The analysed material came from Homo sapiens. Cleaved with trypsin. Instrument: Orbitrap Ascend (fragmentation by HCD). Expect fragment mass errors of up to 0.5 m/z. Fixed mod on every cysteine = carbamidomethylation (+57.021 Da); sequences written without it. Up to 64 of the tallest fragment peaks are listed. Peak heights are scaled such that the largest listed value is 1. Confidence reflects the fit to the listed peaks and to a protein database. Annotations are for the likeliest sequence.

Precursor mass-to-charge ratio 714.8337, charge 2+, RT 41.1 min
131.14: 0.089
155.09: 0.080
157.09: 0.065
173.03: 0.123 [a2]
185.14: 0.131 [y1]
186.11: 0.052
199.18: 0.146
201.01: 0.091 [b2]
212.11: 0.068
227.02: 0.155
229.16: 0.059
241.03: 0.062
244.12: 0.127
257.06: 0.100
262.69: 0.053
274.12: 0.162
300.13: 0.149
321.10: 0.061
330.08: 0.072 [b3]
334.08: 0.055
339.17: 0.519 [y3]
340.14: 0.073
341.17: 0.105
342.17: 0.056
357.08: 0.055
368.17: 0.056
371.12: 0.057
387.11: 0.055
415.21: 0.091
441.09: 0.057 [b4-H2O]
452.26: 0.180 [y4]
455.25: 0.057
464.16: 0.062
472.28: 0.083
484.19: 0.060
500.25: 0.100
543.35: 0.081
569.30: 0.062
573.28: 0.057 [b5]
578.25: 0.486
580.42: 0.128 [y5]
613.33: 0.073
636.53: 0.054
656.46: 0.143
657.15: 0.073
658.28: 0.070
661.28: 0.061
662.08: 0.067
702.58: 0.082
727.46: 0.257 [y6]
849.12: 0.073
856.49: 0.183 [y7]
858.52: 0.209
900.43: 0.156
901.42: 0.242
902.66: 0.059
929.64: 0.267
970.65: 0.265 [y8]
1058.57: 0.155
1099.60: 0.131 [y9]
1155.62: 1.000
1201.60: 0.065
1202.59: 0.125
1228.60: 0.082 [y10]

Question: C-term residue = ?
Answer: R (arginine).

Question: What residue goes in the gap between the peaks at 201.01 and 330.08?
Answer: With a residue mass of 129.04, glutamate (E) matches the gap of 129.07.

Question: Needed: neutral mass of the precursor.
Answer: Neutral mass: 1427.653 Da; formula: (m/z − 1.00728) × 2.

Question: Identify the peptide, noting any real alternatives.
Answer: AEEENEFQIPGR[Label:13C(6)15N(4)]
Conf.: 99%
Alternative assignments: none close

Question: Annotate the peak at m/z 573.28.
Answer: m/z 573.28 corresponds to b5, i.e. the first 5 residues (AEEEN), charge 1+.

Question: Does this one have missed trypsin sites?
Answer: No.